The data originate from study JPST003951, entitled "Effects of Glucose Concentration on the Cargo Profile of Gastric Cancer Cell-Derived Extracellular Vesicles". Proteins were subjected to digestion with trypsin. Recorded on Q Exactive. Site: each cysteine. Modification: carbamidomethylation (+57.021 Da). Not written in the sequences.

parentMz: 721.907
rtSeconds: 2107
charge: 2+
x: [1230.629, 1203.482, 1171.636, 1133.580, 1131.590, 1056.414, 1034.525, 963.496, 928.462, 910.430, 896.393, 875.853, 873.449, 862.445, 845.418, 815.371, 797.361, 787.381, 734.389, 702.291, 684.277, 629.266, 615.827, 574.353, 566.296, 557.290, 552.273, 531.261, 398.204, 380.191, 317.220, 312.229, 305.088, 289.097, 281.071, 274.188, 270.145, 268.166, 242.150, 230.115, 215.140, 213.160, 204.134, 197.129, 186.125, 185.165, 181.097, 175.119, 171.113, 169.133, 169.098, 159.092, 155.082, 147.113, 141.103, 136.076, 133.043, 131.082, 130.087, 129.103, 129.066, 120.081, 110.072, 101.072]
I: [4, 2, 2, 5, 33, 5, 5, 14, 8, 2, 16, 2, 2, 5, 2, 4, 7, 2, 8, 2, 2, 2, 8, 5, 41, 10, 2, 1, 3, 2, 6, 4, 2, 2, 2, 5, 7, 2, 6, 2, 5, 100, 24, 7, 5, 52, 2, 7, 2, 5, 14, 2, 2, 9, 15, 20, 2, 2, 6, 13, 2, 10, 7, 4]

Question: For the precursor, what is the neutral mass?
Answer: With 1.00728 as the proton mass, (m/z − 1.00728) × 2 = 1441.799 Da.

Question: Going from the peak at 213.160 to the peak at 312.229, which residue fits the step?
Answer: Observed 99.069, residue mass 99.068, matched to valine (V).

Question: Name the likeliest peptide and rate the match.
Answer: {"LVVPATQCGSLIGK": 0.99}

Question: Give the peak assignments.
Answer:
147.113 y1+
204.134 y2+
317.220 y3+
574.353 y6+
734.389 y7+
862.445 y8+
963.496 y9+
1034.525 y10+
1131.590 y11+
566.296 y11++
615.827 y12++
213.160 b2+
312.229 b3+
129.103 y1-H2O+
130.087 y1-NH3+
186.125 y2-H2O+
845.418 y8-NH3+
557.290 y11-H2O++
185.165 a2+
141.103 int. PA-CO
169.098 int. PA
169.133 int. VP-CO
171.113 int. IG
197.129 int. VP
230.115 int. TQ
268.166 int. VPA
270.145 int. PAT
289.097 int. QC
398.204 int. PATQ
101.072 imm(Q)
133.043 imm(C(cam))

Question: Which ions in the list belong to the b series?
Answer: b2 and b3.

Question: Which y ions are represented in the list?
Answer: y1, y2, y3, y6, y7, y8, y9, y10, y11 and y12.

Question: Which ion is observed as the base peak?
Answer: It is b2+ at m/z 213.160: the first 2 residues (LV), charge 1+.

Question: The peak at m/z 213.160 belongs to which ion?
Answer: At m/z 213.160 the ion is b2+, which denotes the first 2 residues (LV), charge 1+.